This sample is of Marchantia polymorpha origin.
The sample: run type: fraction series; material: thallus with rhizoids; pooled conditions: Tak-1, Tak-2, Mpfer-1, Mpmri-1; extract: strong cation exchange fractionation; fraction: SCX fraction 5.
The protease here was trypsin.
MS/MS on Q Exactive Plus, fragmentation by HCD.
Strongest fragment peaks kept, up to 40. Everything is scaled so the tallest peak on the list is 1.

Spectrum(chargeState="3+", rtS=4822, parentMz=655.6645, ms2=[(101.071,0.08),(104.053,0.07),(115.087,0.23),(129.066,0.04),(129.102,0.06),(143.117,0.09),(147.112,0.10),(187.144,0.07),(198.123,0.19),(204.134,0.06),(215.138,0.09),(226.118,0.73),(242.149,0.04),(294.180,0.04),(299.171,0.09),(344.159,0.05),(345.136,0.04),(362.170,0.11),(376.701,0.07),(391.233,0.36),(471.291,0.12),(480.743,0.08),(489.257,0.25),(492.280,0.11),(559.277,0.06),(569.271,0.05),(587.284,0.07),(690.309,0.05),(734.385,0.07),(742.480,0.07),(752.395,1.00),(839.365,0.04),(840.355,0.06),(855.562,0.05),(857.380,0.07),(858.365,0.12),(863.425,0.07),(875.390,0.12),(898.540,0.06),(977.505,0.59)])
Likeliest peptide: LTTENMQGIPQPYTPFK
Match probability: 0.99
Elemental formula: C89H137N21O27S; Error: +0.2 ppm; Bonds covered: 9 of 16; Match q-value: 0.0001; Precursor neutral mass: 1963.972 Da; Order not fixed by the main ion series: L1-T2, T3-M6, Q7-G8, P10-Q11, P12-Y13
Identified fragments: 752.395 y6, 226.118 int(PQ), 977.505 y8, 391.233 y3, 489.257 y8^2+, 198.123 int(PQ-CO), 858.365 b8-NH3, 875.390 b8, 492.280 y4, 362.170 int(PYT), 147.112 y1, 299.171 int(QGI), 215.138 b2, 480.743 y8-NH3^2+, 101.071 imm. Q, 187.144 a2, 587.284 int(PQPYT), 376.701 y6^2+, 734.385 y6-H2O, 104.053 imm. M, 857.380 b8-H2O, 863.425 y7-NH3, 129.102 y1-H2O, 690.309 b6, 344.159 int(PYT-H2O), 345.136 int(TEN), 294.180 y2